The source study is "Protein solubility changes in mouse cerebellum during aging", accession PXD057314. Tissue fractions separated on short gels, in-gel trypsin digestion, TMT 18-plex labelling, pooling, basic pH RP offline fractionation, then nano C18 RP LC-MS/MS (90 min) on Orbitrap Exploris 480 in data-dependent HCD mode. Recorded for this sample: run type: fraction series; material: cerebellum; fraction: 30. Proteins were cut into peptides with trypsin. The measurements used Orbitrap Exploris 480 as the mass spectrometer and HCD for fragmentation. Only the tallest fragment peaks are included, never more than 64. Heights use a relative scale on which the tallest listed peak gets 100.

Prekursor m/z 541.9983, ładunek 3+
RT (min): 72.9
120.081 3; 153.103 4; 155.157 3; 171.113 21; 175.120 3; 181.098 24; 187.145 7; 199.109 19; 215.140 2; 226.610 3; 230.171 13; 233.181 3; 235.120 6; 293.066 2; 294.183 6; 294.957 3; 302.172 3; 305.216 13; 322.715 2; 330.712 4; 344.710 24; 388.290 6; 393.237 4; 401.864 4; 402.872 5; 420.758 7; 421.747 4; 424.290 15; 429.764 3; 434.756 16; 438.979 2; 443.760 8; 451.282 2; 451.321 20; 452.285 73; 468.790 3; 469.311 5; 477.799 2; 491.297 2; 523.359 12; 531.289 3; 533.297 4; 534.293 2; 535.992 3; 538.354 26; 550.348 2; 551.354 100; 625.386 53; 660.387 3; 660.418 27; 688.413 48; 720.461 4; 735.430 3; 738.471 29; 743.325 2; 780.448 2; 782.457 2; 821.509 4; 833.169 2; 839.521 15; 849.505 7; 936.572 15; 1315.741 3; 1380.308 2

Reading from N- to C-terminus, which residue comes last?
Lysine (K).

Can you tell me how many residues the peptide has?
Its length is 9 residues.

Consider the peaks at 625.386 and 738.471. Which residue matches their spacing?
Gap 113.085: leucine or isoleucine (L/I), residue mass 113.084.

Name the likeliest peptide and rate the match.
1. [TMTpro]-FVHPTLSSK[TMTpro] | confident

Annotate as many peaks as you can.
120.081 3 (immonium F); 153.103 4 (none); 155.157 3 (none); 171.113 21 (int PT-CO); 175.120 3 (none); 181.098 24 (int PT-H2O); 187.145 7 (int TL-CO); 199.109 19 (int PT); 215.140 2 (int TL); 226.610 3 (none); 230.171 13 (none); 233.181 3 (none); 235.120 6 (int HP); 293.066 2 (none); 294.183 6 (none); 294.957 3 (none); 302.172 3 (int TLS); 305.216 13 (whole tag); 322.715 2 (none); 330.712 4 (none); 344.710 24 (b3++); 388.290 6 (none); 393.237 4 (b4++); 401.864 4 (none); 402.872 5 (none); 420.758 7 (none); 421.747 4 (none); 424.290 15 (a1); 429.764 3 (none); 434.756 16 (b5-H2O++); 438.979 2 (none); 443.760 8 (b5++); 451.282 2 (none); 451.321 20 (y1); 452.285 73 (b1); 468.790 3 (y6++); 469.311 5 (none); 477.799 2 (none); 491.297 2 (b6-H2O++); 523.359 12 (a2); 531.289 3 (none); 533.297 4 (none); 534.293 2 (none); 535.992 3 (parent-H2O+++); 538.354 26 (y2); 550.348 2 (none); 551.354 100 (b2); 625.386 53 (y3); 660.387 3 (none); 660.418 27 (a3); 688.413 48 (b3); 720.461 4 (y4-H2O); 735.430 3 (none); 738.471 29 (y4); 743.325 2 (none); 780.448 2 (none); 782.457 2 (none); 821.509 4 (y5-H2O); 833.169 2 (none); 839.521 15 (y5); 849.505 7 (none); 936.572 15 (y6); 1315.741 3 (none); 1380.308 2 (none)

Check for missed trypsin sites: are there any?
Count: 0.

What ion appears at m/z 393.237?
The m/z 393.237 peak is b4++, meaning the first 4 residues (FVHP), charge 2+.

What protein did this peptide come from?
Receptor expression-enhancing protein 1 (Reep1, Q8BGH4), residues 91 to 99.